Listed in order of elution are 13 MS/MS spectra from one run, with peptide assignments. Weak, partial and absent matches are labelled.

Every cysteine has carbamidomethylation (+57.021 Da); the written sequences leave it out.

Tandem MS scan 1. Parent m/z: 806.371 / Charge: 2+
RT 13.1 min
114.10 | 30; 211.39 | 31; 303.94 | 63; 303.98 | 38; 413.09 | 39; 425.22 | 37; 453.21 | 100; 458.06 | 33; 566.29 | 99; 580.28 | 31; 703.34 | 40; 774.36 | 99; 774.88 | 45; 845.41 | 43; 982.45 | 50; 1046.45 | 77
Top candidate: VDTHIHAAACM[Oxidation]NQK
Posterior probability: 60%
Alternatives: none of these, probability 40%
Observed mass: 1610.727 Da
Peaks accounted for: y9 1046.45; b4 453.21; b5 +I 566.29; b6 +H 703.34; y9-CH4SO 982.45; a4 425.22

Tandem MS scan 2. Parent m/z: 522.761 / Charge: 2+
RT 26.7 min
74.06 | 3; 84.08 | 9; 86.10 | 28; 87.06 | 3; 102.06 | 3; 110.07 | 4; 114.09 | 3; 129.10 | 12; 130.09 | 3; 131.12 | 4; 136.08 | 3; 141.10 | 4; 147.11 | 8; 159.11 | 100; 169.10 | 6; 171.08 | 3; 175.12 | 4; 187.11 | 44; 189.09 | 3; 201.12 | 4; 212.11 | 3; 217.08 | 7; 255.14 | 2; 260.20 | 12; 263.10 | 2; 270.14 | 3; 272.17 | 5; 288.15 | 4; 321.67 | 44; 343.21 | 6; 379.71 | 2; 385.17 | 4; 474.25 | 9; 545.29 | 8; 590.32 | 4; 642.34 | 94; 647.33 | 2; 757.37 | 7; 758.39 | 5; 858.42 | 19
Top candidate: SVTDPAMAPR
Posterior probability: 99%
Formula: C43H73N13O15S | Matched intensity: 76% | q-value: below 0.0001 | From protein: Nascent polypeptide-associated complex subunit alpha, muscle-specific form (Naca, P70670) | Residues: 588-597 | Species: Mus musculus | Observed mass: 1043.507 Da
Peaks accounted for: y1 +R 175.12; y2 +P 272.17; y3 +A 343.21; y4 +M 474.25; y5 +A 545.29; y6 +P 642.34; y6++ 321.67; y7 +D 757.37; y8 +T 858.42; b2 +SV 187.11; b3 +T 288.15; y2-NH3 255.14; b2-H2O 169.10; b3-H2O 270.14; b4-H2O 385.17; a2 159.11; internal TD-CO 189.09; internal VT 201.12; internal TD 217.08; imm(T) 74.06

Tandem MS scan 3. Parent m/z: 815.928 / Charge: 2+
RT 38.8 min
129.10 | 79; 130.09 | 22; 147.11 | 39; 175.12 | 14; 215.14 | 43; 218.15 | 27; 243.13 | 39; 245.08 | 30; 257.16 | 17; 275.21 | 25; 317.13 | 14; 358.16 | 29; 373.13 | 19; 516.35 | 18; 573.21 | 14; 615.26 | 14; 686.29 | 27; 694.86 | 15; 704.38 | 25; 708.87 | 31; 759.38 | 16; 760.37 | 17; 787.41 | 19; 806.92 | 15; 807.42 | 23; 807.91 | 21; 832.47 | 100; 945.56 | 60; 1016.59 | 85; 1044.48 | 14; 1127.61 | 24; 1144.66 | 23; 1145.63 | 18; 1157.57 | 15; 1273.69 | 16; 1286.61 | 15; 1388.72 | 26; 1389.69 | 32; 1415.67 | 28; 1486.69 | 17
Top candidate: IEDEQALGMQLQKK
Posterior probability: 99%
Formula: C69H119N19O24S | Matched intensity: 73% | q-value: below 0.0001 | Observed mass: 1629.841 Da
Peaks accounted for: y1 +K 147.11; y2 +K 275.21; y4 +LQ 516.35; y7 +GMQ 832.47; y8 +L 945.56; y9 +A 1016.59; y10 +Q 1144.66; y11 +E 1273.69; y12 +D 1388.72; y12++ 694.86; y13++ +E 759.38; b2 +IE 243.13; b3 +D 358.16; b5 +EQ 615.26; b6 +A 686.29; y1-H2O 129.10; y1-NH3 130.09; y10-NH3 1127.61; a2 215.14; precursor-H2O++ 806.92; precursor-NH3++ 807.42; internal ED 245.08; internal QK 257.16; internal GMQ 317.13; internal DEQ 373.13

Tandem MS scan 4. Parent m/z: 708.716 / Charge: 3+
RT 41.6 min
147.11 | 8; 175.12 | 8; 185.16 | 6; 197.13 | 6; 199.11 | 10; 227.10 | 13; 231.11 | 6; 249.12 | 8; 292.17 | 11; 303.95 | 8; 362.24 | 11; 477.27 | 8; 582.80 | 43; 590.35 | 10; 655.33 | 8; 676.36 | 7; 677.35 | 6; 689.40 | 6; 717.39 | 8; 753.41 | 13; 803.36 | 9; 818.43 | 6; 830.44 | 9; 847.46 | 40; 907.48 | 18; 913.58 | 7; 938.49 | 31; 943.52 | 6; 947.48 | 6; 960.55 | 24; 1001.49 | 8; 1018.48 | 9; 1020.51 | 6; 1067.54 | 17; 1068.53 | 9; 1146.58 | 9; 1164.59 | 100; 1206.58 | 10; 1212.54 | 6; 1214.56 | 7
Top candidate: YKVLNASAIPEGQYIDSKK
Posterior probability: 99%
Formula: C96H154N24O30 | Matched intensity: 68% | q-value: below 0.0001 | From protein: Myosin-2 (Myh2, G3UW82) | Residues: 729-747 | Species: Mus musculus | Observed mass: 2123.126 Da
Peaks accounted for: y1 +K 147.11; y3 +SK 362.24; y4 +D 477.27; y5 +I 590.35; y6 +Y 753.41; y8 +GQ 938.49; y9 +E 1067.54; y10 +P 1164.59; y10++ 582.80; b2 +YK 292.17; b6 689.40; b8 +SA 847.46; b9 +I 960.55; y10-H2O 1146.58; b8-NH3 830.44; b9-NH3 943.52; internal PE-CO 199.11; internal PE 227.10

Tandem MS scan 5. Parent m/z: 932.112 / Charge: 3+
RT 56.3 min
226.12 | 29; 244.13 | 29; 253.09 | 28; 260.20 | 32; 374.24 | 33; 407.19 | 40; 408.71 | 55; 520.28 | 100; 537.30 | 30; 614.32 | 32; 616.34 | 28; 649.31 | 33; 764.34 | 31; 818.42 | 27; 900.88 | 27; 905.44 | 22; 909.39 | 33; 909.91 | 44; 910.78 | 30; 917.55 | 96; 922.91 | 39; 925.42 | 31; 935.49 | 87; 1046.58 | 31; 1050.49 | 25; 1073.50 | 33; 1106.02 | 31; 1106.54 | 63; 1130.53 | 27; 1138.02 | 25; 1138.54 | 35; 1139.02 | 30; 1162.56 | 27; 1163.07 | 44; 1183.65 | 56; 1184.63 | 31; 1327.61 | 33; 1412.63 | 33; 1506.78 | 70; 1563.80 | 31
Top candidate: YDKIEDM[Oxidation]AM[Oxidation]MTHLHEPAVLYNLK
Posterior probability: 30%
Alternatives: YDKIEDM[Oxidation]AMM[Oxidation]THLHEPAVLYNLK, probability 30%; YDKIEDMAM[Oxidation]M[Oxidation]THLHEPAVLYNLK, probability 30%
Observed mass: 2793.314 Da
Peaks accounted for (first sequence): y2 +LK 260.20; y3 +N 374.24; y4 +Y 537.30; y8 917.55; y9 +E 1046.58; y10 +H 1183.65; y18++ 1073.50; y19++ +E 1138.02; b3 +YDK 407.19; b4 +I 520.28; b5 +E 649.31; b6 +D 764.34; y19-CH4SO++ 1106.02; precursor-CH4SO+++ 910.78

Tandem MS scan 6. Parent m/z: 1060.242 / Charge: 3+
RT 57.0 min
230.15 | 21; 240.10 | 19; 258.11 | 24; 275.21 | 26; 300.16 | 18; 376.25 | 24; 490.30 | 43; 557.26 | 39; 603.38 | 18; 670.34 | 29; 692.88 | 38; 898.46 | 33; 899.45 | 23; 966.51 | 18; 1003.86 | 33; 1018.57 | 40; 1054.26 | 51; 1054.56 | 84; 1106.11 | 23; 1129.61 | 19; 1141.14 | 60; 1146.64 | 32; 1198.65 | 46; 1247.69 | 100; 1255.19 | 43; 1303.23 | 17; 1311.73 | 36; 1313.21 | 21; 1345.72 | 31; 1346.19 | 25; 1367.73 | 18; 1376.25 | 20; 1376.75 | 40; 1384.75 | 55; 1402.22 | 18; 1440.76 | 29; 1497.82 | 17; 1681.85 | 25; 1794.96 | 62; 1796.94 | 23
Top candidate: VAEQELLDASERVQLLHTQNTSLINTKK
Posterior probability: 99%
Formula: C136H232N40O47 | Matched intensity: 81% | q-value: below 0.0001 | From protein: Myosin-4 (Myh4, Q5SX39) | Residues: 1705-1732 | Species: Mus musculus | Observed mass: 3177.704 Da
Peaks accounted for: y2 +KK 275.21; y3 +T 376.25; y4 +N 490.30; y5 +I 603.38; y9 1018.57; y10 +Q 1146.64; y11 +T 1247.69; y12 +H 1384.75; y12++ 692.88; y13 +L 1497.82; y20++ 1141.14; y21++ +D 1198.65; y22++ +L 1255.19; y23++ +L 1311.73; y24++ +E 1376.25; b3 +VAE 300.16; b5 +QE 557.26; b6 +L 670.34; b8 +LD 898.46; b15 1681.85; b16 +L 1794.96; b17++ +H 966.51; b25++ 1402.22; y10-NH3 1129.61; y12-NH3 1367.73; y23-NH3++ 1303.23; precursor-NH3+++ 1054.56; internal TK 230.15; internal EQ-H2O 240.10; internal EQ 258.11; y24++ iso1 1376.75

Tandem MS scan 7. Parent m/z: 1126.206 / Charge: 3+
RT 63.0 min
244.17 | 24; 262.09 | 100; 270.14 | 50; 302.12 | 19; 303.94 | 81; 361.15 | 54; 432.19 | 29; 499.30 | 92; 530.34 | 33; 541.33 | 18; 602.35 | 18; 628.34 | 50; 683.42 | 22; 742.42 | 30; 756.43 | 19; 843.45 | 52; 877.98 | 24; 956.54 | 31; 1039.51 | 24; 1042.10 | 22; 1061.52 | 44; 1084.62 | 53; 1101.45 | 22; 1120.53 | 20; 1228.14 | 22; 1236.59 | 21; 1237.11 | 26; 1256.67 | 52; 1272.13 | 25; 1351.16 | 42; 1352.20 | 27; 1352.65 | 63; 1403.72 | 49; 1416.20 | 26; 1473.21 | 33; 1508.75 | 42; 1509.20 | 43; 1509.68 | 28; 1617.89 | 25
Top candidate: TCVADESAANCDKSLHTLFGDKLCAIPNLR
Posterior probability: 90%
Formula: C141H230N42O48S3 | Matched intensity: 53% | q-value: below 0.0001 | From protein: Albumin (Alb, P07724) | Residues: 76-105 | Species: Mus musculus | Observed mass: 3375.596 Da
Peaks accounted for: y4 499.30; y6 +AI 683.42; y7 +C 843.45; y8 +L 956.54; y9 +K 1084.62; y11 +GD 1256.67; y12 +F 1403.72; y14 +TL 1617.89; y15++ +H 877.98; y22++ 1272.13; y24++ +SA 1351.16; y26++ +DE 1473.21; y27++ +A 1508.75; b2 +TC 262.09; b3 +V 361.15; b4 +A 432.19; y21-NH3++ 1228.14; precursor-NH3+++ 1120.53

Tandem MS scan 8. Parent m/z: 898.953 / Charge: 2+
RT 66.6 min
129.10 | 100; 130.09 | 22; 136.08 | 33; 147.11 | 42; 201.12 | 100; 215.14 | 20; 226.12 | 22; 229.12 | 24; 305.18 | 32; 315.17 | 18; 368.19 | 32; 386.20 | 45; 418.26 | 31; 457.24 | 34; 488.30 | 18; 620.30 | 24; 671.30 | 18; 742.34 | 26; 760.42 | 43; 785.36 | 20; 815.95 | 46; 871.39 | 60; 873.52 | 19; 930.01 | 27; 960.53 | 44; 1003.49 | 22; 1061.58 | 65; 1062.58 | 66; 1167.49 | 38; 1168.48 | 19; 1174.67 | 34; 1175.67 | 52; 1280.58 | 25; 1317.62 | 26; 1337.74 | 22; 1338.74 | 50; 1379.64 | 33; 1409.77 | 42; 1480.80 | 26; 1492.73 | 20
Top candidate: MRQESFLCDLVIGTK
Posterior probability: 90%
Formula: C77H129N21O24S2 | Matched intensity: 24% | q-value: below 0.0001 | From protein: Kelch-like protein 31 (Klhl31, Q8BWA5) | Residues: 66-80 | Species: Mus musculus | Observed mass: 1795.891 Da
Peaks accounted for: y1 +K 147.11; y3 +GT 305.18; y4 +I 418.26; b9 1167.49; b10 +L 1280.58; b11 +V 1379.64; b12 +I 1492.73; y1-H2O 129.10; y1-NH3 130.09

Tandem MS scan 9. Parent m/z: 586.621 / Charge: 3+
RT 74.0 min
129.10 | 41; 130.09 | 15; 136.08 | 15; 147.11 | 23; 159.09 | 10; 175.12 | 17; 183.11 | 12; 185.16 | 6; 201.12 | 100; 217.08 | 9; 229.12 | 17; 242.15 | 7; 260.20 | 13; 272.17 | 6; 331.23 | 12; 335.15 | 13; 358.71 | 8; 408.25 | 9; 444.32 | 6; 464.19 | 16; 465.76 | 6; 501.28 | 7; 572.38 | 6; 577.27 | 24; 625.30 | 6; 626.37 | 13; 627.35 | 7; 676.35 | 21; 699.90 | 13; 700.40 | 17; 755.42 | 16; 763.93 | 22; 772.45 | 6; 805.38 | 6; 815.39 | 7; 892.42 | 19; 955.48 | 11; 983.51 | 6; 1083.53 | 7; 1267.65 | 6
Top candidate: FGIGSYLQSEVIECR
Posterior probability: 99%
Formula: C77H120N20O25S | Matched intensity: 24% | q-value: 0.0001 | From protein: Titin (Ttn, A2ASS6) | Residues: 31701-31715 | Species: Mus musculus | Observed mass: 1756.841 Da
Peaks accounted for: y1 +R 175.12; y2 +C 335.15; y3 +E 464.19; y4 +I 577.27; y5 +V 676.35; y6 +E 805.38; y7 +S 892.42; b6 625.30; imm(Y) 136.08
Probable co-eluting peptide: DLQLRLDEAEQLALK, charge 3, m/z 585.66; its peaks: y1 147.11; b2 229.12; y2 260.20; y3 331.23; y4 444.32; y5 572.38; b5 626.37

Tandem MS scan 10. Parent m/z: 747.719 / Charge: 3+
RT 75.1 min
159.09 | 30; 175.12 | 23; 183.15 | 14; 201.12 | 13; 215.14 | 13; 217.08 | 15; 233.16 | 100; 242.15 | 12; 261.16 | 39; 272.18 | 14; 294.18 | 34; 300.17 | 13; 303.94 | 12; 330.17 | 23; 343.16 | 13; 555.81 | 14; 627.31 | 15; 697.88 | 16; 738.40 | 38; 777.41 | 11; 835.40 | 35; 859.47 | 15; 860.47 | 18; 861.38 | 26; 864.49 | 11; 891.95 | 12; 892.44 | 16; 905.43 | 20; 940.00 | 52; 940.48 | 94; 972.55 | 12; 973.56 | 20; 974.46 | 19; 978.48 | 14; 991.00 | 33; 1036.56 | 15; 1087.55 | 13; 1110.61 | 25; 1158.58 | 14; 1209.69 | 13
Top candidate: FITPICDFRIPENSSAVFK
Posterior probability: 90%
Formula: C103H157N25O29S | Matched intensity: 45% | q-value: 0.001 | From protein: Isoform 3 of Titin (Ttn, A2ASS6-3) | Residues: 5286-5304 | Species: Mus musculus | Observed mass: 2240.135 Da
Peaks accounted for: y2 +FK 294.18; y9 978.48; y12++ +FRI 697.88; y14++ +CD 835.40; y15++ +I 891.95; y16++ +P 940.48; y16+++ 627.31; y17++ +T 991.00; b2 +FI 261.16; a2 233.16; internal IT 215.14; y15++ iso1 892.44

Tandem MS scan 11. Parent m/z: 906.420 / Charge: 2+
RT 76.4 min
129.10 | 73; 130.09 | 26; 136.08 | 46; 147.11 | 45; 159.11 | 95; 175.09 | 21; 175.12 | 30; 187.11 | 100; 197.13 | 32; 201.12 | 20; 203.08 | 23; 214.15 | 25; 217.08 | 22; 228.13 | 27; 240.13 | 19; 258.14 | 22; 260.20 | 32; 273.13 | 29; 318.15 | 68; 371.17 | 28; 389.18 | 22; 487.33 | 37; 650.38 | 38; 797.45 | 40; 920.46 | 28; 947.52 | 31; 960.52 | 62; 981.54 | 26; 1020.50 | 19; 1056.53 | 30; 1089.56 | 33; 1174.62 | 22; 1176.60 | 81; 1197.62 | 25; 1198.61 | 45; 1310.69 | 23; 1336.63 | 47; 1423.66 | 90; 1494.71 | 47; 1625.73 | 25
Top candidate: SVMASCSEYFYNILK
Posterior probability: 99%
Formula: C81H122N18O25S2 | Matched intensity: 73% | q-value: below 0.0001 | From protein: Kelch-like protein 31 (Klhl31, Q8BWA5) | Residues: 89-103 | Species: Mus musculus | Observed mass: 1810.825 Da
Peaks accounted for: y1 +K 147.11; y2 +L 260.20; y4 +NI 487.33; y5 +Y 650.38; y6 +F 797.45; y7 +Y 960.52; y8 +E 1089.56; y9 +S 1176.60; y10 +C 1336.63; y11 +S 1423.66; y12 +A 1494.71; y13 +M 1625.73; b2 +SV 187.11; b3 +M 318.15; b4 +A 389.18; y1-H2O 129.10; y1-NH3 130.09; b4-H2O 371.17; a2 159.11; internal MA-CO 175.09; internal MA 203.08; internal SE 217.08; internal NI 228.13; imm(Y) 136.08

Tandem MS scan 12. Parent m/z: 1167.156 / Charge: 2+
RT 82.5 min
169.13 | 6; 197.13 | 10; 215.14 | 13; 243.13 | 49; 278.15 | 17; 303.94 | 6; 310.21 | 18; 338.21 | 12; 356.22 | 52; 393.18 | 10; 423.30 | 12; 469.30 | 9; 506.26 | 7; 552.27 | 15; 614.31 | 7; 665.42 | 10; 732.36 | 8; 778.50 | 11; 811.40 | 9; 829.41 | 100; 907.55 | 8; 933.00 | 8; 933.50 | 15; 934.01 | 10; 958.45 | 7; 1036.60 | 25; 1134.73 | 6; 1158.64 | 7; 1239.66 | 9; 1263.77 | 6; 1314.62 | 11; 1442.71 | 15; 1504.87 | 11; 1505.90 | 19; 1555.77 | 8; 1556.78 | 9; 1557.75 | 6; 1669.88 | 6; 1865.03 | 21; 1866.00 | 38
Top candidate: ELLLPVLIKDQLEPPEIDMK
Posterior probability: 99%
Formula: C107H181N23O32S | Matched intensity: 69% | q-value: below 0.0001 | From protein: Titin (Ttn, A2ASS6) | Residues: 28249-28268 | Species: Mus musculus | Observed mass: 2332.297 Da
Peaks accounted for: y2 +MK 278.15; y3 +D 393.18; y4 +I 506.26; y6 +PE 732.36; y7 +P 829.41; y8 +E 958.45; y11 +DQL 1314.62; y12 +K 1442.71; y16++ 933.00; b2 +EL 243.13; b3 +L 356.22; b4 +L 469.30; b6 +PV 665.42; b7 +L 778.50; y7-H2O 811.40; b3-H2O 338.21; a2 215.14; precursor-NH3++ 1158.64; internal PV-CO 169.13; internal PV 197.13; internal LPV 310.21; internal LLPV 423.30; internal PPEID 552.27; y16++ iso1 933.50

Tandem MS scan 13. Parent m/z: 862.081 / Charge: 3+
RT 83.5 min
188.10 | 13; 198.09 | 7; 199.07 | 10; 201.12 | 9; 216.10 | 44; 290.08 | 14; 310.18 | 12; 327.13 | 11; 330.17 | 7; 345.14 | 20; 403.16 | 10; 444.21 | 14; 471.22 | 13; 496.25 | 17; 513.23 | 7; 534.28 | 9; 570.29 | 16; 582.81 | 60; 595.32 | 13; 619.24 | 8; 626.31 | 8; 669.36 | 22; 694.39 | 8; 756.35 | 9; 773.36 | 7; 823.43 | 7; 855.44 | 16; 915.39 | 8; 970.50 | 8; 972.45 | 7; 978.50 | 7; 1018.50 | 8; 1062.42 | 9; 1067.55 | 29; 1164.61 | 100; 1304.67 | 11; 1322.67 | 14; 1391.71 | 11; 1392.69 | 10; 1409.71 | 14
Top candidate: NTEVSLECELSGTPPFEVVWYK
Posterior probability: 99%
Formula: C117H174N26O38S | Matched intensity: 88% | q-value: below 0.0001 | From protein: Titin (Ttn, A2ASS6) | Residues: 6419-6440 | Species: Mus musculus | Observed mass: 2583.221 Da
Peaks accounted for: y2 +YK 310.18; y3 +W 496.25; y4 +V 595.32; y5 +V 694.39; y6 +E 823.43; y7 +F 970.50; y8 +P 1067.55; y8++ 534.28; y9 +P 1164.61; y9++ 582.81; y11 +GT 1322.67; y12 +S 1409.71; b2 +NT 216.10; b3 +E 345.14; b4 +V 444.21; b7 +SLE 773.36; y11-H2O 1304.67; y17-H2O++ 1018.50; b2-H2O 198.09; b2-NH3 199.07; b3-H2O 327.13; b5-H2O 513.23; b6-H2O 626.31; b8-H2O 915.39; a2 188.10; internal SL 201.12; internal EC 290.08; internal TEV 330.17; internal LEC 403.16; internal PPFE 471.22; internal PPFEV 570.29; internal PPFEVV 669.36

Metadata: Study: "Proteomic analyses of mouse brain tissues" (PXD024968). The specimen is from Mus musculus. Enzyme used for proteolysis: trypsin. MS2 spectra: HCD, acquired on Q Exactive HF.